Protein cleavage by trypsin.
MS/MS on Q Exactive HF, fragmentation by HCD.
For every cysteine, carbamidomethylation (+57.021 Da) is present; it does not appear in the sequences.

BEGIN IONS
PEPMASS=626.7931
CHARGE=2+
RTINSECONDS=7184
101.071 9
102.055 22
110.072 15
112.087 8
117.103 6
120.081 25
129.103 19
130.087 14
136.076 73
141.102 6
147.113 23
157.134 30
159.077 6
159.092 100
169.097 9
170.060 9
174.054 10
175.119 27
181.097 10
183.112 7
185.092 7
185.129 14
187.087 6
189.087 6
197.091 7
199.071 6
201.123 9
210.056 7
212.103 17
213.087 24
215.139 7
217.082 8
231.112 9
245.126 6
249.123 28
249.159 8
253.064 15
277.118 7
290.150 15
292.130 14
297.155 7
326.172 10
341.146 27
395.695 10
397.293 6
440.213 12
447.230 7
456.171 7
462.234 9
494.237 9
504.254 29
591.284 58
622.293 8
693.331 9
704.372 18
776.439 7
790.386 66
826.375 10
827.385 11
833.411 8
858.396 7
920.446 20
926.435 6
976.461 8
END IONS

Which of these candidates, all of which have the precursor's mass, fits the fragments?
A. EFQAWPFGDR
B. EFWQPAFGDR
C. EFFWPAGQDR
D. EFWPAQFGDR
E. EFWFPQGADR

D

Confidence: 0.99
Fragment ions: 175.119 -> y1 | 290.150 -> y2 | 494.237 -> y4 | 622.293 -> y5 | 693.331 -> y6 | 790.386 -> y7 | 395.695 -> y7++ | 976.461 -> y8 | 277.118 -> b2 | 102.055 -> a1 | 249.123 -> a2 | 297.155 -> internal-PAQ | 101.071 -> Imm-Q | 112.087 -> Imm-R-NH3 | 120.081 -> Imm-F | 159.092 -> Imm-W